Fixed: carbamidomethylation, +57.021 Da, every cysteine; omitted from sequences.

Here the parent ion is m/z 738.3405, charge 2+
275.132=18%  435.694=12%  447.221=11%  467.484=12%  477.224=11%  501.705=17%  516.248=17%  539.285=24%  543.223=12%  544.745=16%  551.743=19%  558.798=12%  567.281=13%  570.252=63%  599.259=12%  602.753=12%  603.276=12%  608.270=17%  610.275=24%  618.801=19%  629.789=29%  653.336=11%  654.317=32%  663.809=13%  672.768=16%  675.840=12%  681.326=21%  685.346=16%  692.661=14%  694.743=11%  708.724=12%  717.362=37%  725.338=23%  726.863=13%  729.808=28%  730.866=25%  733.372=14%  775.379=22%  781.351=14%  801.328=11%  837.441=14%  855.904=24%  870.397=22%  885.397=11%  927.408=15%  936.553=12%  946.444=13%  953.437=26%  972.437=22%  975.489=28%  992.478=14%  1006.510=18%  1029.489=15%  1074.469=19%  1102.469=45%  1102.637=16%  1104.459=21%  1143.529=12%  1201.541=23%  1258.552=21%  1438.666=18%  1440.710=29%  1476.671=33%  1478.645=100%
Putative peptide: RGDPLDTDTMVGAQ
Match confidence: 0.65
Precursor neutral mass: 1474.666 Da
Assignments: 275.13 is y3 +GAQ | 539.29 is b5 | 654.32 is b6 +D | 870.40 is b8 +TD | 435.69 is b8(2+) | 1102.47 is b10 +TM | 551.74 is b10(2+) | 1201.54 is b11 +V | 1258.55 is b12 +G | 629.79 is b12(2+) | 953.44 is b9-H2O | 477.22 is b9-H2O(2+) | 543.22 is b10-NH3(2+)

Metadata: Digestion of the proteins employed trypsin. Data acquired on timsTOF Pro.